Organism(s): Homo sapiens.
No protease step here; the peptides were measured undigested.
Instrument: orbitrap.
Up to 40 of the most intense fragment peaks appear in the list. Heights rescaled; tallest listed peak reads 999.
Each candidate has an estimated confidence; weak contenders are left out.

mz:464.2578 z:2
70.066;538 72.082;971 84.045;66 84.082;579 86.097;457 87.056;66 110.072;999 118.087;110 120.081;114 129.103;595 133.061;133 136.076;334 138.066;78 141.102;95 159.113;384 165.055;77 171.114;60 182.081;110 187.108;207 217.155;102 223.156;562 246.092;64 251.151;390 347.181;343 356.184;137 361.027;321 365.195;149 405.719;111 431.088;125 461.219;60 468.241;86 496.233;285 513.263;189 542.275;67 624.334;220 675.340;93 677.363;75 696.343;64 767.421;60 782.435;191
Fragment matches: {"72.082": "imm(V)", "84.082": "imm(K-NH3)", "86.097": "imm(L/I)", "87.056": "imm(N)", "110.072": "imm(H)", "118.087": "y1", "159.113": "int(SV-CO)", "187.108": "int(SV)", "217.155": "y2", "223.156": "a2", "246.092": "int(NM)", "251.151": "b2", "347.181": "b3-H2O", "356.184": "b6(2+)", "365.195": "b3", "405.719": "b7(2+)", "461.219": "int(NMKS)", "468.241": "a4", "496.233": "b4", "624.334": "b5", "677.363": "y6"}
Candidate: HINMKSVV [confident]
Modifications: none | Molecular formula: C40H70N12O11S | Calculated mass: 926.5008 Da | Precursor error: +0.3 ppm | Backbone bonds with an ion: 6 of 7 | Neutral mass: 926.501 Da